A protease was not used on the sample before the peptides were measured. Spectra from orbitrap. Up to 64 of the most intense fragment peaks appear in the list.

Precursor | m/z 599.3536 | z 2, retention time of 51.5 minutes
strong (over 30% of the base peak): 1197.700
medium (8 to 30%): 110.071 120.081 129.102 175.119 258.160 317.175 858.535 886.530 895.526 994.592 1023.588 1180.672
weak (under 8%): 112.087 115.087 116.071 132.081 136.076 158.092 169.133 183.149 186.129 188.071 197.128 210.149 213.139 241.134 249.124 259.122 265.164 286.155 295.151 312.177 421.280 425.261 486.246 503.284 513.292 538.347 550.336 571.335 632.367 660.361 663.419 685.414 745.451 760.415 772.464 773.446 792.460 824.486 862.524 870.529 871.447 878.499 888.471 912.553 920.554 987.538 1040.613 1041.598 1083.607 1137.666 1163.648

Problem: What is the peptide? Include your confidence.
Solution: {"WVARFILHR": "high"}

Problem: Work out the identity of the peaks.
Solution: y(1)+ 175.119; y(2)+ 312.177; y(3)+ 425.261; y(4)+ 538.347; y(5)+ 685.414; y(7)+ 912.553; b(2)+ 286.155; b(4)+ 513.292; b(5)+ 660.361; b(6)+ 773.446; b(7)+ 886.530; b(8)+ 1023.588; y(1)-NH3+ 158.092; y(2)-NH3+ 295.151; y(6)-NH3+ 824.486; y(7)-NH3+ 895.526; y(8)-NH3+ 994.592; a(2)+ 258.160; a(5)+ 632.367; a(6)+ 745.451; a(7)+ 858.535; prec+ 1197.700; Imm-H 110.071; Imm-R-NH3 112.087; Imm-F 120.081

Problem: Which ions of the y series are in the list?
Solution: y1, y2, y3, y4, y5 and y7.

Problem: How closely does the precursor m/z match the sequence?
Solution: The error is -0.4 ppm, given a calculated m/z of 599.3538.